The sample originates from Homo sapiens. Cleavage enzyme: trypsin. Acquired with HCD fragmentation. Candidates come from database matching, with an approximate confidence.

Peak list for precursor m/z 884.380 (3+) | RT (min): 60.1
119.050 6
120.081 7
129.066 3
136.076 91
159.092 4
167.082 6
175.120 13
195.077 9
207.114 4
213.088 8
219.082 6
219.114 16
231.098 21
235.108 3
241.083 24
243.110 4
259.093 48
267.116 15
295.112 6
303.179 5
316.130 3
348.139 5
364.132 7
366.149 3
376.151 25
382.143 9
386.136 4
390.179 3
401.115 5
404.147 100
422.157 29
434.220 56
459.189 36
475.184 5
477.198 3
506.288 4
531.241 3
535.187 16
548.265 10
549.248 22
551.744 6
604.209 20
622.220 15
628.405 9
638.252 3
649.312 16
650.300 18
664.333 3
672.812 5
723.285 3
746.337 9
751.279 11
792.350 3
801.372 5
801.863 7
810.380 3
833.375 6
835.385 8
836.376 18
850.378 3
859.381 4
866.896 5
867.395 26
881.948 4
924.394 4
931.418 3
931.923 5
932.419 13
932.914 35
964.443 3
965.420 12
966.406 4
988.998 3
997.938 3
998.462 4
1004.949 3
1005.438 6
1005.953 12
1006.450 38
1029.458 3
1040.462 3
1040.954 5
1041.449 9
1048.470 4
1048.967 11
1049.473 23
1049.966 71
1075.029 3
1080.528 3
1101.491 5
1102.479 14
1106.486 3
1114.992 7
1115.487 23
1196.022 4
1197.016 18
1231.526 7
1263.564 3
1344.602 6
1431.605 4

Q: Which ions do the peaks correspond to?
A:
ion	m/z
imm(F)	120.08
imm(Y)	136.08
imm(W)	159.09
y1	175.12
SF-CO internal	207.11
MS internal	219.08
a2	231.10
SF internal	235.11
b2-H2O	241.08
NQ internal	243.11
b2	259.09
YM-CO internal	267.12
YM internal	295.11
y2	303.18
EW internal	316.13
MSF-H2O internal	348.14
YMS-H2O internal	364.13
MSF internal	366.15
YMS internal	382.14
NQF internal	390.18
b3-H2O	404.15
b3	422.16
y3	434.22
y4-H2O	531.24
b4-H2O	535.19
y4	549.25
y8++	551.74
b5-H2O	622.22
y5	650.30
y10++	672.81
y11++	746.34
y12-H2O++	801.37
y12-NH3++	801.86
y6	836.38
y13++	867.40
y14-NH3++	924.39
y14++	932.91
y7	965.42
y15-NH3++	997.94
y15++	1006.45
y16-H2O++	1040.95
y16-NH3++	1041.45
y16++	1049.97
y8	1102.48
y17-H2O++	1106.49
y17++	1115.49
y18++	1197.02
y9	1231.53
y10	1344.60

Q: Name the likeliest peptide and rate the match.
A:
1. EEYMSFMNQFLEHEWTN[+0.9840]MQR | 90%

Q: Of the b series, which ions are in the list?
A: b2 and b3.